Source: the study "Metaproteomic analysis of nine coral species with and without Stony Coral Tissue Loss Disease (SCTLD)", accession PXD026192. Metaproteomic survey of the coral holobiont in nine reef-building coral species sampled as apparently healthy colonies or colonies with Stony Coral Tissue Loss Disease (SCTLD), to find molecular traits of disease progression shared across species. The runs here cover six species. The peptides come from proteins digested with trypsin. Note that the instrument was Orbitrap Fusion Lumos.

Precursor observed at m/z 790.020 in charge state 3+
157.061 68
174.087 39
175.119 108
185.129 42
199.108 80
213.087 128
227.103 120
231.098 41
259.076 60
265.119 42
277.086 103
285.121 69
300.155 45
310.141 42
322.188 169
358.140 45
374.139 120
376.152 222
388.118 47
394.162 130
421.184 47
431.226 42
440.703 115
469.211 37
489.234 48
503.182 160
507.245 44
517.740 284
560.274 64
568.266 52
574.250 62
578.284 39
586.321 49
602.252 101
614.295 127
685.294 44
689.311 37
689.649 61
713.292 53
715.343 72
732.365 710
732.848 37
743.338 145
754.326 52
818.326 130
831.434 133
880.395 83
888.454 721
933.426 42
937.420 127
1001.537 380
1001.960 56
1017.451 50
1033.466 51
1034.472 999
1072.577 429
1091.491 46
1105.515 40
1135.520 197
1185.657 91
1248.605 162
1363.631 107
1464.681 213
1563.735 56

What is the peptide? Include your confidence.
1) SSQPEM[+15.9949]EVTDLTPGHEYEFR (99%)

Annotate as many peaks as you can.
175.119 is y1, 322.188 is y2, 614.295 is y4, 743.338 is y5, 880.395 is y6, 440.703 is y6²⁺, 937.420 is y7, 469.211 is y7²⁺, 1034.472 is y8, 517.740 is y8²⁺, 1135.520 is y9, 568.266 is y9²⁺, 1248.605 is y10, 1363.631 is y11, 1464.681 is y12, 732.848 is y12²⁺, 1563.735 is y13, 1033.466 is y17²⁺, 689.311 is y17³⁺, 1017.451 is y8-NH3, 157.061 is b2-H2O, 285.121 is b3-H2O, 374.139 is internal PEM[+15.9949], 376.152 is internal M[+15.9949]EV, 421.184 is internal PGHE, 503.182 is internal PEM[+15.9949]E, 602.252 is internal PEM[+15.9949]EV, 713.292 is internal PGHEYE, 689.649 is y17³⁺ isotope